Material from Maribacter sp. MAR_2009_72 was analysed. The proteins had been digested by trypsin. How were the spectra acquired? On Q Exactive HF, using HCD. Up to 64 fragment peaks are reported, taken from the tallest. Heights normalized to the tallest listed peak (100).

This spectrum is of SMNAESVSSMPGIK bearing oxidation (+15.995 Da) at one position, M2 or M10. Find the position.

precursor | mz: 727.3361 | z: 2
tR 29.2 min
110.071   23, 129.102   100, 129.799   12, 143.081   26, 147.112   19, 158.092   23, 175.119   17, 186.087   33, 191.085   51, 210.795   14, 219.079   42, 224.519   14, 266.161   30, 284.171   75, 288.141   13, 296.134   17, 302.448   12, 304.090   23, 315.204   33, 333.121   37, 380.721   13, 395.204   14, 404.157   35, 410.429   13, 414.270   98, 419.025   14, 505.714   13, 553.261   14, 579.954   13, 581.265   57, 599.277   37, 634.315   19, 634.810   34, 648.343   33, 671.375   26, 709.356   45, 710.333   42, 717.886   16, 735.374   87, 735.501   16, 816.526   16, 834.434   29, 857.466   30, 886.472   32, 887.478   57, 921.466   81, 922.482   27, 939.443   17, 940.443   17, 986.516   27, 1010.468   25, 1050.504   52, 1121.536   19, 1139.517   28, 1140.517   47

SMNAESVSSM[Oxidation]PGIK, with M10 as the site. Fits M10, not M2: y7 at 735.374, y9 at 921.466 and y10 at 1050.504.

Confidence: near certain
Identified fragments: 147.112 [y1]; 414.270 [y4]; 648.343 [y6]; 735.374 [y7]; 834.434 [y8]; 921.466 [y9]; 1050.504 [y10]; 1121.536 [y11]; 219.079 [b2]; 333.121 [b3]; 404.157 [b4]; 129.102 [y1-H2O]; 857.466 [y9-CH4SO]; 986.516 [y10-CH4SO]; 191.085 [a2]